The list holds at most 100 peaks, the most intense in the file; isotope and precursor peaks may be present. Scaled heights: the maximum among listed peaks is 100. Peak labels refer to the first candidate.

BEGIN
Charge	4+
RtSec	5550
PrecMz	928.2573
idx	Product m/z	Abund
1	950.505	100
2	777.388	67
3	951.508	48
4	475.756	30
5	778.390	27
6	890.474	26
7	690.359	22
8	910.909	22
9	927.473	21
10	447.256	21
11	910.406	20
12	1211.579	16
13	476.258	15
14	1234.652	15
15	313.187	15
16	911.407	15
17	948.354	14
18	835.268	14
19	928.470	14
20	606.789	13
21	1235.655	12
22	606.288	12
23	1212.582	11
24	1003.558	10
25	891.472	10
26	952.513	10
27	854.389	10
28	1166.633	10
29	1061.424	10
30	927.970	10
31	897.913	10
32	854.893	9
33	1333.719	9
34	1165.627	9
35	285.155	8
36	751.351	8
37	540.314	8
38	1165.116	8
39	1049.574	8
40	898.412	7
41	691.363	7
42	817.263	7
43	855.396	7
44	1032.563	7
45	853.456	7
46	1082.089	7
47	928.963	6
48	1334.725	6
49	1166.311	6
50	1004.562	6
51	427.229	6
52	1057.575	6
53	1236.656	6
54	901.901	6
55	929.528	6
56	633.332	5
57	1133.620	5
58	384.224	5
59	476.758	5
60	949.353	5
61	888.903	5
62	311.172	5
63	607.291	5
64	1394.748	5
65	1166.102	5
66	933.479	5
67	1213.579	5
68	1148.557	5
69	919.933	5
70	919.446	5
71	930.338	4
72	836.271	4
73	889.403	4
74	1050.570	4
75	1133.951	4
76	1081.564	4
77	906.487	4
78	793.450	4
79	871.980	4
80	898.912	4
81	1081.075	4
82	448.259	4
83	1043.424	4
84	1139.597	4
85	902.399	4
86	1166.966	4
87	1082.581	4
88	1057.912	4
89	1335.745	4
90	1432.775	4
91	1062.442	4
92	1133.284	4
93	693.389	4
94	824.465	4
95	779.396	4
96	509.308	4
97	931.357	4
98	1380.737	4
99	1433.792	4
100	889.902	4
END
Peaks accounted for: y8+ 853.456; y8+++ 285.155; y9+ 950.505; y9++ 475.756; y10+ 1049.574; y12+ 1234.652; y13+ 1333.719; y17++ 871.980; y21++ 1081.075; y23++ 1165.116; b3+ 313.187; b4+ 427.229; b5+ 540.314; b8+ 824.465; b20++ 1032.563; y9-NH3+ 933.479; int. PNV 311.172; int. VNLG 384.224; int. PNVVV 509.308; y9++ iso1 476.258; y9++ iso2 476.758; y9+ iso1 951.508; y9+ iso2 952.513; y10+ iso1 1050.570; y23++ iso1 1165.627; y12+ iso1 1235.655; y12+ iso2 1236.656; y13+ iso1 1334.725
Proposed peptide: NVVNLGNLVIESKPAPGYTPNVVVGQVPPGTNHISK with an M+1 precursor (fairly high)
Mods: none | Molecular formula: C166H270N46O50 | Explained intensity: 36% | Source protein: E3 ubiquitin-protein ligase TRIM33 (TRIM33, Q9UPN9) | Location: 469-504 | Taxon: Homo sapiens | Measured neutral mass: 3709.000 Da (M+1 peak)

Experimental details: Sample from Homo sapiens. The protease here was trypsin. Fragmentation method: HCD.